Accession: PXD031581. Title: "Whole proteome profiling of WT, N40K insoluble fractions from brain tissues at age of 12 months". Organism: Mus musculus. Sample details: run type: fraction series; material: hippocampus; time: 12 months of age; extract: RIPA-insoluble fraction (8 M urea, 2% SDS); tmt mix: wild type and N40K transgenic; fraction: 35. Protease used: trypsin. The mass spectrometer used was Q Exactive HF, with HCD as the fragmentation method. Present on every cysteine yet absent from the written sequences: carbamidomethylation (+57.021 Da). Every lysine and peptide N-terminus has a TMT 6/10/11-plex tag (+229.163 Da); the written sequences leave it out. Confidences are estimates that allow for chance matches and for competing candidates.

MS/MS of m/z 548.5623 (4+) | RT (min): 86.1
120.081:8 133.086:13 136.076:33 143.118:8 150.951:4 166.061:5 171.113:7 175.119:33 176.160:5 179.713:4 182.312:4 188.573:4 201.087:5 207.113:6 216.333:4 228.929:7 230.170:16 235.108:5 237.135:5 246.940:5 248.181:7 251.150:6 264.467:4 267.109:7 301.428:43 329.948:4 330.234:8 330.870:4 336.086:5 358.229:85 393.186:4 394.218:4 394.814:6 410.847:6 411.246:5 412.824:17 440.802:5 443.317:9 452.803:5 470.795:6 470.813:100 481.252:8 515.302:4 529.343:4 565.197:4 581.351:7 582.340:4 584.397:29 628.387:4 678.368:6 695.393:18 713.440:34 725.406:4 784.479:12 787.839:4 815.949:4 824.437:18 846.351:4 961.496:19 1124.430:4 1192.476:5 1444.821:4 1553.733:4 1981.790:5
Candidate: QILEAVAYLHENGIVHR
Match probability: 99%
Mods: only the fixed ones | Calculated monoisotopic mass: 2190.2112 Da | Error: +4.0 ppm | Matched intensity: 54% | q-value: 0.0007 | Organism: Mus musculus | Neutral mass: 2190.220 Da | Residues the ladder does not order: V6-L9, G13-I14, V15-H16
Labelled peaks: 136.08 (imm(Y)) | 143.12 (int AV-CO) | 171.11 (int AV) | 175.12 (y1) | 201.09 (int EA) | 207.11 (int AY-CO) | 230.17 (whole tag) | 235.11 (int AY) | 237.14 (int VH) | 251.15 (int LH) | 267.11 (int HE) | 330.23 (a1) | 358.23 (b1) | 394.22 (y3-NH3) | 411.25 (y3) | 443.32 (a2) | 481.25 (y8^2+) | 581.35 (y5) | 584.40 (b3) | 678.37 (y6-NH3) | 695.39 (y6) | 713.44 (b4) | 784.48 (b5) | 824.44 (y7) | 961.50 (y8)